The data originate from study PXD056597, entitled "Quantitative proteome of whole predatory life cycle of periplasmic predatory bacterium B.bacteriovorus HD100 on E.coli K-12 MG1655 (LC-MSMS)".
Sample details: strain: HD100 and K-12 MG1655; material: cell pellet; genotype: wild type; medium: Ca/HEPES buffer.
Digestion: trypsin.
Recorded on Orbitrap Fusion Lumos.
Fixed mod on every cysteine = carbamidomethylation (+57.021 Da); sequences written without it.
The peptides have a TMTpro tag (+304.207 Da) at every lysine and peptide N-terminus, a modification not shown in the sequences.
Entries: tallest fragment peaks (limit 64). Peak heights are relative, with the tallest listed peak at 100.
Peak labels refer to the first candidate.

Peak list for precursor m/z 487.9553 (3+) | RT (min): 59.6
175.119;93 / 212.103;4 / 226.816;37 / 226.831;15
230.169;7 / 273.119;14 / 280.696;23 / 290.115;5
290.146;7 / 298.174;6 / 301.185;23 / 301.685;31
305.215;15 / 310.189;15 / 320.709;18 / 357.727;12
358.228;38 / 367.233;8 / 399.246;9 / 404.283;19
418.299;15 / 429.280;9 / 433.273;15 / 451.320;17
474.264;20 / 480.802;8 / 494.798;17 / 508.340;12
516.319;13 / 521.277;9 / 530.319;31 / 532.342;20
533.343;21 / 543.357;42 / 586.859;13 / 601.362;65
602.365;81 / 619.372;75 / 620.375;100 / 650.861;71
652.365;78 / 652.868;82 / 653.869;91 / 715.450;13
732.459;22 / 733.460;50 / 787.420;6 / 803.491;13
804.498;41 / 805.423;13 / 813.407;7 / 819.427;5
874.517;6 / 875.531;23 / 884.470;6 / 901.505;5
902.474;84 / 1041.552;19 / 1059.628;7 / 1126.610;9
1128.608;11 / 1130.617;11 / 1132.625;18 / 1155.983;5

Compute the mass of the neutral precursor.
1460.844 Da, from (m/z − 1.00728) × 3.

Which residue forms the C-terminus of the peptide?
Arginine, R.

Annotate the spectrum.
y1 +R: 175.12
y2 +D: 290.15
y4 +AL: 474.26
y7 +LSM: 805.42
y8 +P: 902.47
b1 +V: 404.28
b2^2 +R: 280.70
b5^2 +PLS: 429.28
b6^2 +M: 494.80
b7 +A: 1059.63
b7^2: 530.32
b8^2 +L: 586.86
y2-NH3: 273.12
y7-H2O: 787.42
y8-H2O: 884.47
y9-NH3: 1041.55
y9-NH3^2: 521.28
b2-NH3: 543.36
b3-NH3^2: 320.71
internal SMA: 290.12
internal PLS: 298.17
tag ion: 305.22

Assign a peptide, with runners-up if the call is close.
VRPLSMALDR
Reliability: 99%

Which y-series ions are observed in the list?
y1, y2, y4, y7 and y8.

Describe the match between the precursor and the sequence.
The theoretical m/z is 487.9559, which gives an error of -1.2 ppm.

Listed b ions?
b1, b2, b5, b6, b7 and b8.

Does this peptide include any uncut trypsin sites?
No missed sites.